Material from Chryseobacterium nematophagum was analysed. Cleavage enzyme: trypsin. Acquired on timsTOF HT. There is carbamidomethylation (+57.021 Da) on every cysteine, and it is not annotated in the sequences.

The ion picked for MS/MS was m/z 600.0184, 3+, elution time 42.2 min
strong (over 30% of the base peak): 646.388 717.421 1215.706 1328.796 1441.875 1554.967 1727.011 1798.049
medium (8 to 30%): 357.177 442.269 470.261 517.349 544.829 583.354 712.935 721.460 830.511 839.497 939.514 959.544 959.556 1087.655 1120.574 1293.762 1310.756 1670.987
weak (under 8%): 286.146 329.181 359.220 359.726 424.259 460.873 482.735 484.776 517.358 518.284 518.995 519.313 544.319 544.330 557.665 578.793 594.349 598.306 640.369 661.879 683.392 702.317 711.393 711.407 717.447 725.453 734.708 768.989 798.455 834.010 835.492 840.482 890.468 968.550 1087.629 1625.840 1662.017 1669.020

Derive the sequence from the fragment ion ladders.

The precursor appears at m/z 600.0184 with charge 3+; its neutral mass is 1797.033 Da.

Reading from the C-terminal end, the y series starts at water plus a proton (19.018):
y 517.349: +498.331 = an unread stretch
y 646.388: +129.039 = E
y 717.421: +71.033 = A
y 830.511: +113.090 = L/I
y 959.556: +129.045 = E
y 1087.655: +128.099 = K
y 1215.706: +128.051 = Q
y 1328.796: +113.090 = L/I
y 1441.875: +113.079 = L/I
y 1554.967: +113.092 = L/I
y 1727.011: +172.044 = possibly D + G
Mass difference, last y ion to MH+: 71.03 = A

b ions in order from the N-terminus, measured from a proton (1.007):
b 357.177: +356.170 = an unread stretch
b 470.261: +113.084 = L/I
b 583.354: +113.093 = L/I
b 711.407: +128.053 = Q
b 839.497: +128.090 = K
b 968.550: +129.053 = E

From these steps alone: A[172.044]LLLQKELAE[498.331]. I and L are not distinguished.

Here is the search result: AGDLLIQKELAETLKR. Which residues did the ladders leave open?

Gap 172.044 -> GD (172.048)
Gap 498.331 -> TLKR (498.328)
Total: 1797.036 Da calculated, 1797.033 Da from the precursor.

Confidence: almost certain
What each peak is:
y_4: 517.349
y_5: 646.388
y_6: 717.421
y_6^2+: 359.220
y_7: 830.511
y_8: 959.556
y_9: 1087.655
y_9^2+: 544.330
y_10: 1215.706
y_11: 1328.796
y_12: 1441.875
y_13: 1554.967
y_13^3+: 518.995
y_14^2+: 835.492
y_15: 1727.011
b_4: 357.177
b_5: 470.261
b_6: 583.354
b_7: 711.407
b_8: 839.497
b_9: 968.550
b_9^2+: 484.776
y_12-NH3^2+: 712.935
y_13-H2O^2+: 768.989
a_4: 329.181
a_5: 442.269
precursor-NH3^3+: 594.349
precursor: 1798.049